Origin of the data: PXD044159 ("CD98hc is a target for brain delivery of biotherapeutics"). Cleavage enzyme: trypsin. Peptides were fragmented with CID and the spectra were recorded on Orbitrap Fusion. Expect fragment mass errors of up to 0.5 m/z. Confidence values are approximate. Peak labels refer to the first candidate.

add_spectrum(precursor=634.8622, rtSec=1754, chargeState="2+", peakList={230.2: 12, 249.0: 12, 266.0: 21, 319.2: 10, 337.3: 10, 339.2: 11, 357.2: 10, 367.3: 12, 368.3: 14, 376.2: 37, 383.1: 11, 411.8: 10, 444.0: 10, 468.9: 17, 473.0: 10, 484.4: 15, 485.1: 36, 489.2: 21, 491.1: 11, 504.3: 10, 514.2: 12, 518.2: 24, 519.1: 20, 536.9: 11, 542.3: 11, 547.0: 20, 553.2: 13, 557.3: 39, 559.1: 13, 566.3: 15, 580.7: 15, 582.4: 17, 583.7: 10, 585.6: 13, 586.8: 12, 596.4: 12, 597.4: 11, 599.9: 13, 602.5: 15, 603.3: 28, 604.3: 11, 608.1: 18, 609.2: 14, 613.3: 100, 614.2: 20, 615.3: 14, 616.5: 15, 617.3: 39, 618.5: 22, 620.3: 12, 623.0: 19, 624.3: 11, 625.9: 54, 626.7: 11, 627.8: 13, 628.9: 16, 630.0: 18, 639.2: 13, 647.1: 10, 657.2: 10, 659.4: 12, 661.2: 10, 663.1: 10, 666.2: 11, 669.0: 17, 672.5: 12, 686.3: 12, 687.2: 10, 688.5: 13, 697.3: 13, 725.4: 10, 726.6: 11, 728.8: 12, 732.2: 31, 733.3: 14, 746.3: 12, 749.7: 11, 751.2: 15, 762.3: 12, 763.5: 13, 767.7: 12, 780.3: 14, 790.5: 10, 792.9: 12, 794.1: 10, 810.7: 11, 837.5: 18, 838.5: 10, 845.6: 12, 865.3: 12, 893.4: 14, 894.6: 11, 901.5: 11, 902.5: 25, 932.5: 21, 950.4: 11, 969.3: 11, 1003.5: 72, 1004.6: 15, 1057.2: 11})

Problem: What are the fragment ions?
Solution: 376.2 is y1 +K(+229.16), 489.2 is y2 +L, 732.2 is y4 +NE, 932.5 is y6 +SI, 1003.5 is y7 +A, 266.0 is b2 +HQ, 780.3 is b7, 893.4 is b8 +L, 557.3 is y8-H2O^2, 249.0 is b2-NH3, 625.9 is parent-H2O^2, 733.3 is y4 iso1, 1004.6 is y7 iso1

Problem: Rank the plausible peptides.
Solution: HQASINELK(+229.16)
Certainty: 99%
Could also be: none close

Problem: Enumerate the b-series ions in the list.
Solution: b2, b7 and b8.

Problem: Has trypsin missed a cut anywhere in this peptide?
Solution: Count: 0.

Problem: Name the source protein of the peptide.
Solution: Band 4.1-like protein 1 (EPB41L1, Q9H4G0), residues 507 to 515.